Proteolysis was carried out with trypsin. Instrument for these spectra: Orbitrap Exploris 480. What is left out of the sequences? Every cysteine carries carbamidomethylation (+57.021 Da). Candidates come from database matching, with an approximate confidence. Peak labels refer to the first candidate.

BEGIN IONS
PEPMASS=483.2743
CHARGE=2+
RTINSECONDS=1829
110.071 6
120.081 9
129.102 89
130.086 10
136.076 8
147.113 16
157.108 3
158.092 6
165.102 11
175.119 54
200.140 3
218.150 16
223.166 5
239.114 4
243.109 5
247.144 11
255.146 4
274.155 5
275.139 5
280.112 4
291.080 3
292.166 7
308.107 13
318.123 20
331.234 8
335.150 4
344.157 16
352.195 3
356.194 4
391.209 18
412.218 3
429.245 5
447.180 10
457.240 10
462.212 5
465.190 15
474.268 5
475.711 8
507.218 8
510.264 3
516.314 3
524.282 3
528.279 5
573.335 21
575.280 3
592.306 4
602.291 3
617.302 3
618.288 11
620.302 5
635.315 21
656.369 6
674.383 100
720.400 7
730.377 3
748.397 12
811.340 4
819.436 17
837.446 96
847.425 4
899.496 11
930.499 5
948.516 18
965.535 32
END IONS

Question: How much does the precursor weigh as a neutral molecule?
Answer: The value is 964.534 Da, the product of (m/z − 1.00728) and 2.

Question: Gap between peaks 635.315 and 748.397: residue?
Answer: Subtraction gives 113.082, which matches the residue mass of leucine or isoleucine (L/I) (113.084).

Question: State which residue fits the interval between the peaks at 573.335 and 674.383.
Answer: Observed difference: 101.048. Matching residue: threonine (T). Residue mass: 101.048.

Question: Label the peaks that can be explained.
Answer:
129.102 → y1-H2O
130.086 → y1-NH3
136.076 → immonium Y
147.113 → y1
200.140 → y2-H2O
218.150 → y2
243.109 → internal GGQ
274.155 → b2-H2O
275.139 → b2-NH3
292.166 → b2
331.234 → y3
344.157 → internal TGGQ
356.194 → internal GGQI
474.268 → prec-H2O²⁺
516.314 → y5
573.335 → y6
617.302 → b6-H2O
618.288 → b6-NH3
635.315 → b6
656.369 → y7-H2O
674.383 → y7
720.400 → a7
748.397 → b7
819.436 → b8
837.446 → y8
965.535 → prec

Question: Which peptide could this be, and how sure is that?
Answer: KYTGGQIAK (almost certain)

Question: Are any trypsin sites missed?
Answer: The number of missed sites is 1: after K1.